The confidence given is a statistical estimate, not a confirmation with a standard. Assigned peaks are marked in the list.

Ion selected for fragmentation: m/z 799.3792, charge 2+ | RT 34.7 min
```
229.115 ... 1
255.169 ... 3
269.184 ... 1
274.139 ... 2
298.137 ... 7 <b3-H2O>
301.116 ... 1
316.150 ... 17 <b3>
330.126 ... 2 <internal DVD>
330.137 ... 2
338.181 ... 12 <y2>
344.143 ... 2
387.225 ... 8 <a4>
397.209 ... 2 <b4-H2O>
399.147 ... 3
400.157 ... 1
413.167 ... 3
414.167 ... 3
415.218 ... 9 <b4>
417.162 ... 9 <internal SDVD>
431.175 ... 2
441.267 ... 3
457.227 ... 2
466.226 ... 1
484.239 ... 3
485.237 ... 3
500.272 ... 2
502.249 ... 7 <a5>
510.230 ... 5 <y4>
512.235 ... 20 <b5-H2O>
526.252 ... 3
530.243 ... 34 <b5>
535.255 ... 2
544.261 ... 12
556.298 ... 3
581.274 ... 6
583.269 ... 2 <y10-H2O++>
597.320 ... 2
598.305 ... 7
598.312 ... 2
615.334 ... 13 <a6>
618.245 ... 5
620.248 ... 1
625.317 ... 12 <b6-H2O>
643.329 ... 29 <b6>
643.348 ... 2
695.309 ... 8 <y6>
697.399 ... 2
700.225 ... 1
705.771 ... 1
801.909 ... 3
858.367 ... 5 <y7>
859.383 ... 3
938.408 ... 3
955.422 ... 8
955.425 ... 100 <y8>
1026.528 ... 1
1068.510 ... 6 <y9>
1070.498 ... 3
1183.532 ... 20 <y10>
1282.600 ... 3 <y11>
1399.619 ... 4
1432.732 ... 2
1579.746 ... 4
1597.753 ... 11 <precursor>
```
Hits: {"LSDVDLPYNAGDYR": "99%"}
Elemental formula: C70H104N18O25; Calculated monoisotopic mass: 1596.7420 Da; Share of listed intensity explained: 74%; Bonds covered: 8 of 13; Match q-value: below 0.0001; Protein: Polyprenyl-phosphate beta-D-glucosyltransferase (CCNA_02983, A0A0H3CC09); Taxon: Caulobacter vibrioides

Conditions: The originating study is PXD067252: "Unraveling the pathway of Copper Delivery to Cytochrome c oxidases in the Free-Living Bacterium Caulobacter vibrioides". The sample is from Caulobacter vibrioides NA1000. The sample: strain: NA1000; material: whole cells. Peptides were generated by digestion with trypsin. Spectrometer: timsTOF Pro.